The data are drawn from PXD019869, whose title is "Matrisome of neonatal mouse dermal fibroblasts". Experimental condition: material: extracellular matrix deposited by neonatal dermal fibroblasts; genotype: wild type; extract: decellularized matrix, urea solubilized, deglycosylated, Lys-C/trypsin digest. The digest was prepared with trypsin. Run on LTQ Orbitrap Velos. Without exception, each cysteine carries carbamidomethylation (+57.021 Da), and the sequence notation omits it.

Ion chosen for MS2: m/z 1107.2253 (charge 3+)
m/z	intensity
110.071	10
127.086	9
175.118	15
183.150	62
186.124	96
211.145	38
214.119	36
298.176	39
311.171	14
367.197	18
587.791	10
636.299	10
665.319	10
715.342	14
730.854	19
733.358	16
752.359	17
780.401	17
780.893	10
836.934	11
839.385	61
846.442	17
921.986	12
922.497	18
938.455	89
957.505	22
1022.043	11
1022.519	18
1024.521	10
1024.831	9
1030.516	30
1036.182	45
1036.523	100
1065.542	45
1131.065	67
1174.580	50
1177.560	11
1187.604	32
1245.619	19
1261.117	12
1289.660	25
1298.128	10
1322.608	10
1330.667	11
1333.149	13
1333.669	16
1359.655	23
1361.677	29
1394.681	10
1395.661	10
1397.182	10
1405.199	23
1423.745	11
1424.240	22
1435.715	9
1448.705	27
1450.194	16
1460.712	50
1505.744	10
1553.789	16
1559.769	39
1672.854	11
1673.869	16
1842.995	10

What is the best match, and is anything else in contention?
NVPLSSGSGFIMSEAGLIVTNAHVVSSSSTASGR
Posterior probability: 0.99

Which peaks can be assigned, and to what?
175.118 is y(1); 665.319 is y(7); 752.359 is y(8); 839.385 is y(9); 938.455 is y(10); 1174.580 is y(12); 587.791 is y(12)++; 1245.619 is y(13); 1359.655 is y(14); 1460.712 is y(15); 730.854 is y(15)++; 1559.769 is y(16); 780.401 is y(16)++; 1672.854 is y(17); 836.934 is y(17)++; 1842.995 is y(19); 921.986 is y(19)++; 957.505 is y(20)++; 1022.043 is y(21)++; 1065.542 is y(22)++; 1131.065 is y(23)++; 1187.604 is y(24)++; 1261.117 is y(25)++; 1289.660 is y(26)++; 1333.149 is y(27)++; 1361.677 is y(28)++; 1405.199 is y(29)++; 1448.705 is y(30)++; 1553.789 is y(32)++; 1036.182 is y(32)+++; 214.119 is b(2); 311.171 is b(3); 186.124 is a(2); 183.150 is internal-PL-CO; 211.145 is internal-PL; 298.176 is internal-PLS; 110.071 is imm H; 1036.523 is y(32)+++ isotope; 1673.869 is y(17) isotope